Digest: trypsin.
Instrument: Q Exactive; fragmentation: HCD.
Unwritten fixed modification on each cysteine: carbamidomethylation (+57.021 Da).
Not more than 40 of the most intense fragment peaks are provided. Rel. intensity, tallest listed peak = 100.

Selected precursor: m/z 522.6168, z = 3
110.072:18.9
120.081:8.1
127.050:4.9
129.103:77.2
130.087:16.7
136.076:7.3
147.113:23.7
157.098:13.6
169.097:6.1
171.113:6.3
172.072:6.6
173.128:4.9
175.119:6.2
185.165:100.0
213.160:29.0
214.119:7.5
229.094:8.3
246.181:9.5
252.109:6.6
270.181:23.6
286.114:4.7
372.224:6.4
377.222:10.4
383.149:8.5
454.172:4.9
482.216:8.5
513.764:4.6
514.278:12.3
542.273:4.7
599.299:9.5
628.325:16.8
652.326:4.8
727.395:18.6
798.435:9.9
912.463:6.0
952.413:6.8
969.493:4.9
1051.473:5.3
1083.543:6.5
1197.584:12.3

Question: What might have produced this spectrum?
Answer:
1) VIGVGGGGGNAVNHMVK | 90%

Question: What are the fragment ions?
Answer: Imm-H = 110.072, y1-H2O = 129.103, y1-NH3 = 130.087, y1 = 147.113, internal GV = 157.098, internal IG = 171.113, internal GN = 172.072, a2 = 185.165, b2 = 213.160, internal VN = 214.119, internal GGN = 229.094, y2 = 246.181, internal NH = 252.109, b3 = 270.181, internal GGGN = 286.114, y3 = 377.222, internal NHM = 383.149, internal VNHM = 482.216, y10 2+ = 513.764, y4 = 514.278, y11 2+ = 542.273, y13 2+ = 599.299, y5 = 628.325, b15-NH3 2+ = 652.326, y6 = 727.395, y7 = 798.435, y8 = 912.463, y9 = 969.493, y11 = 1083.543, y13 = 1197.584